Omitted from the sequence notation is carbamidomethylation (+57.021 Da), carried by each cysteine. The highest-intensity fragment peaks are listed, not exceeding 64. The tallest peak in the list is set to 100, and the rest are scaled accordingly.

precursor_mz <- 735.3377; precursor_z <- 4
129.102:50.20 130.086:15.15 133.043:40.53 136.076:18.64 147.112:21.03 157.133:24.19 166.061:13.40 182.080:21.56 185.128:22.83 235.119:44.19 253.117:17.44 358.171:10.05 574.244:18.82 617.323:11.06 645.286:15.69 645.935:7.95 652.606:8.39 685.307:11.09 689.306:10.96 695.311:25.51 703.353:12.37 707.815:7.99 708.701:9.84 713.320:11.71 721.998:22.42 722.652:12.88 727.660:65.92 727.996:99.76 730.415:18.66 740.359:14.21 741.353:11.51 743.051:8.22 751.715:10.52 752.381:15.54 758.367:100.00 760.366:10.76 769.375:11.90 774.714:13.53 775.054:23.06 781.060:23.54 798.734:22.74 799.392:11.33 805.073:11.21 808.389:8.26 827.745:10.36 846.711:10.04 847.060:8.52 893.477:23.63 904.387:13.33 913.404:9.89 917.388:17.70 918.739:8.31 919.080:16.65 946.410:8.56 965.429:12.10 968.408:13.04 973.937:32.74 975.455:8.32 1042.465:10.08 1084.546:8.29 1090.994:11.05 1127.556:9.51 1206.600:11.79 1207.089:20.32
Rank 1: LATDKNDPHLCDFIETHYLNEQVK, carrying a calcium ion in place of two protons (+37.947 Da) at an undetermined site
Chance of being right: 40%
Not ruled out: something else (prob. 60%)
Precursor neutral mass: 2937.322 Da
Annotation: 147.112: y1; 617.323: y5; 730.415: y6; 893.477: y7; 917.388: y14++; 973.937: y15++; 1042.465: y16++; 695.311: y16+++; 1090.994: y17++; 727.660: y17+++; 846.711: y20+++; 918.739: y22+++; 689.306: y22++++; 185.128: b2; 758.367: b7; 904.387: b15++; 129.102: y1-H2O; 130.086: y1-NH3; 965.429: y15-NH3++; 740.359: b7-H2O; 741.353: b7-NH3; 975.455: b9-NH3; 946.410: b16-NH3++; 157.133: a2; 235.119: PH internal; 358.171: DKN internal; 133.043: C(cam) immonium; 136.076: Y immonium; 727.996: y17+++ M+1; 919.080: y22+++ M+1

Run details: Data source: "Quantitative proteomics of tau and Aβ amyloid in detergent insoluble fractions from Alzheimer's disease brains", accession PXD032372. The sample was obtained from Homo sapiens. Sample details: material: frontal cortex; clinical group: Alzheimer's disease. The peptides come from proteins digested with trypsin. MS2 spectra: HCD, acquired on Orbitrap Eclipse.